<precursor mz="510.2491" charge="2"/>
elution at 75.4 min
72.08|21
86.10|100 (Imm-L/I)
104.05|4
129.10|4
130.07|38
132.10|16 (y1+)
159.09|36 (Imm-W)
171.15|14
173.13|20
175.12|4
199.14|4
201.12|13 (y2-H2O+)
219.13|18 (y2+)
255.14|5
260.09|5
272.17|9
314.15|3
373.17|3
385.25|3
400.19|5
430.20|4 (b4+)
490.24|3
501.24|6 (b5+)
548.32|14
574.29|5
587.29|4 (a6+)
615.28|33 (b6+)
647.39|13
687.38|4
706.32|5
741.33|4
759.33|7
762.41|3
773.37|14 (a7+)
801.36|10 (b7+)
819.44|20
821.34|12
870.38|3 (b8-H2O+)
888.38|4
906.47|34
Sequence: RGSEANWSL
ID confidence: 99%
Modifications: none
Backbone bonds with an ion: 5 of 8
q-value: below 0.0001
Precursor neutral mass: 1018.484 Da
Stretches of unproven order: R1-E4
Probably co-isolated: ISGDVYIPR [z=2] - y1+ 175.12, y2+ 272.17, b4+ 373.17, y3+ 385.25, y4+ 548.32, y5+ 647.39, y6+ 762.41, y7+ 819.44, y8+ 906.47

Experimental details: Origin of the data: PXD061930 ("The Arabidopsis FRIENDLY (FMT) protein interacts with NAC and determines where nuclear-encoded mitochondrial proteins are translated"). The sample was taken from Arabidopsis thaliana. Conditions of this sample: material: seedlings; time: 8 days growth, 6 h biotin labelling; medium: liquid medium; extract: streptavidin-purified biotinylated proteins, on-bead trypsin digest. Digestion enzyme: trypsin. Run on Q Exactive Plus.